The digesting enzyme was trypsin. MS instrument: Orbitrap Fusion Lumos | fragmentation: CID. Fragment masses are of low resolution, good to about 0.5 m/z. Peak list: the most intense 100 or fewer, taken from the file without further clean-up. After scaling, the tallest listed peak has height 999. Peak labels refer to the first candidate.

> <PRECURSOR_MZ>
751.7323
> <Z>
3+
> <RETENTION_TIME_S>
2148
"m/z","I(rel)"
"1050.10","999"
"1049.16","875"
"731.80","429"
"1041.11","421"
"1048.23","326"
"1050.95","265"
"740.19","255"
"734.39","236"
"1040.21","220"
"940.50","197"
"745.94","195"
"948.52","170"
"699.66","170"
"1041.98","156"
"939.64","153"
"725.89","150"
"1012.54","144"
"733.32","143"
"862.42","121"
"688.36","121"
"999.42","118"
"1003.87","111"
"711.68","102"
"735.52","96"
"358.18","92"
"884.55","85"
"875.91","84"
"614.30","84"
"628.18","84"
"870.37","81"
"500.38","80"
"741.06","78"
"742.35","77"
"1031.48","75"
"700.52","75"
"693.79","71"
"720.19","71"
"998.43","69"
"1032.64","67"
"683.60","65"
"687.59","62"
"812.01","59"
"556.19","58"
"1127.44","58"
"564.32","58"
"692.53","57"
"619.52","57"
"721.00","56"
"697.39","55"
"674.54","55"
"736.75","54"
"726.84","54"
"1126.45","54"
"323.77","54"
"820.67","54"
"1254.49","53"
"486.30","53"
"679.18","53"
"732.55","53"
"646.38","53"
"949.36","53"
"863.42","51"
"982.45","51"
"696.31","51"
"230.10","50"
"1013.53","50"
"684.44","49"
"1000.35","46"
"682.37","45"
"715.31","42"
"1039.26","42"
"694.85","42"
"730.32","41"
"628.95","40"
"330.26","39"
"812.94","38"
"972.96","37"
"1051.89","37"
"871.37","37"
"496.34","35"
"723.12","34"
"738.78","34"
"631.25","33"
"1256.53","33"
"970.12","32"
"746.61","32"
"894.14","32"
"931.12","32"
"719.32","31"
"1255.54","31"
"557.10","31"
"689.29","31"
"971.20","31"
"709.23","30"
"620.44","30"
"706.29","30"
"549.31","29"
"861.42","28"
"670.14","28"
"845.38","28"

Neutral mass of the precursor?
2252.175 Da, from (m/z − 1.00728) × 3.

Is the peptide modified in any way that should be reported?
Yes, a TMT 6/10/11-plex tag on the N-terminus and a TMT 6/10/11-plex tag on K13.

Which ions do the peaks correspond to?
646.38 y3 +NK[+229.1629]R, 862.42 y5 +SE, 999.42 y6 +H, 500.38 y6++, 1127.44 y7 +Q, 884.55 y12++, 948.52 y13++ +Q, 358.18 b1 +[+229.1629]-Q, 486.30 b2 +Q, 614.30 b3 +Q, 742.35 b4 +Q, 870.37 b5 +Q, 998.43 b6 +Q, 1126.45 b7 +Q, 1254.49 b8 +Q, 696.31 b9++ +H, 740.19 b10++ +S, 1040.21 b13++ +ENK[+229.1629], 939.64 y13-H2O++, 330.26 a1, 628.18 y8++ or b8++, 875.91 y12-NH3++ or y12-H2O++, 745.94 precursor-H2O+++, 863.42 y5 iso1, 871.37 b5 iso1, 1000.35 y6 iso1

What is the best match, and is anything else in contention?
[+229.1629]-QQQQQQQQHSENK[+229.1629]R (very strong)

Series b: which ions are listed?
b1, b2, b3, b4, b5, b6, b7, b8, b9, b10 and b13.

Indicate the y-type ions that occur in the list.
y3, y5, y6, y7, y12 and y13.

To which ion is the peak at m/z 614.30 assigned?
The ion b3 accounts for m/z 614.30: the first 3 residues (QQQ), charge 1+.